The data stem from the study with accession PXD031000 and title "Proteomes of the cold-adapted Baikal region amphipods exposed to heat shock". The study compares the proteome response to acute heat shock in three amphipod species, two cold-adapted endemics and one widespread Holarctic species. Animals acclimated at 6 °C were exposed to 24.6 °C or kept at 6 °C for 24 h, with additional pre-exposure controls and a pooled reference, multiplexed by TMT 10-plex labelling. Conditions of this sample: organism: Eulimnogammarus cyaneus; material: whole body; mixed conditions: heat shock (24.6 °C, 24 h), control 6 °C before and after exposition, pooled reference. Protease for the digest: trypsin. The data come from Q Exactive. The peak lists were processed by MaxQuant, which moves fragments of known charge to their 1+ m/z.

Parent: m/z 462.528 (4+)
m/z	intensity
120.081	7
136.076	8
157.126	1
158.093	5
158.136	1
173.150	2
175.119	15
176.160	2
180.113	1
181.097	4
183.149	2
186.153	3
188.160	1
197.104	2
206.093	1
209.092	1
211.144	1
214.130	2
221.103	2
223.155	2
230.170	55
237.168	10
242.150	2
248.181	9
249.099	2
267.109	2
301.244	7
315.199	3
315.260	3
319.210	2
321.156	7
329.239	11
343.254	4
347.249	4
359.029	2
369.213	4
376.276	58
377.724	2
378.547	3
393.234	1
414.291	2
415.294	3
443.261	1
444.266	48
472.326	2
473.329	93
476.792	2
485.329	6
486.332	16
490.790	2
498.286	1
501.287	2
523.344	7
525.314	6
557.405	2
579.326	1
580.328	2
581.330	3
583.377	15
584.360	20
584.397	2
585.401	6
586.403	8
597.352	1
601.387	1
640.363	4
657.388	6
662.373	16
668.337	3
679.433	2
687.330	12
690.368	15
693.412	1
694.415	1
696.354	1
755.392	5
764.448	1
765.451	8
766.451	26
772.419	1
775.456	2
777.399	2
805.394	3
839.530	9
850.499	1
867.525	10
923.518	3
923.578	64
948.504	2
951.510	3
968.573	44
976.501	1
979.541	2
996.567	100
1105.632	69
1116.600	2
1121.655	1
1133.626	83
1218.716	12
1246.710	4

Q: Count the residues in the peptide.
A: 12 residues long.

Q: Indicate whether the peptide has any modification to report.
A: Yes. To report: a TMT 6/10/11-plex tag on the N-terminus, deamidation on N2 and a TMT 6/10/11-plex tag on K12.

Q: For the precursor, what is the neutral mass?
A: The calculation (m/z − 1.00728) × 4 returns 1846.083 Da.

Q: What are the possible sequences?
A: {"[TMT6plex]-VN[Deamidated]GRPLEHIQPK[TMT6plex]": "near certain, 99%"}

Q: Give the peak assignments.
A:
* 376.276 = y1
* 473.329 = y2
* 237.168 = y2^2
* 601.387 = y3
* 490.790 = y6^2
* 329.239 = b1
* 444.266 = b2
* 501.287 = b3
* 657.388 = b4
* 377.724 = b5^2
* 867.525 = b6
* 996.567 = b7
* 1133.626 = b8
* 378.547 = b8^3
* 1246.710 = b9
* 583.377 = y3-H2O
* 584.360 = y3-NH3
* 693.412 = y10-H2O^2
* 640.363 = b4-NH3
* 369.213 = b5-NH3^2
* 850.499 = b6-NH3
* 979.541 = b7-NH3
* 1116.600 = b8-NH3
* 301.244 = a1
* 839.530 = a6
* 968.573 = a7
* 1105.632 = a8
* 1218.716 = a9
* 183.149 = int. PL-CO
* 211.144 = int. PL
* 214.130 = int. GR
* 242.150 = int. IQ
* 249.099 = int. EH-H2O
* 267.109 = int. EH
* 230.170 = tag ion

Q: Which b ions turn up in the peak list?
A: b1, b2, b3, b4, b5, b6, b7, b8 and b9.

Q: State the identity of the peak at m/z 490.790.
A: The signal at m/z 490.790 corresponds to y6^2, namely the last 6 residues (EHIQPK), charge 2+.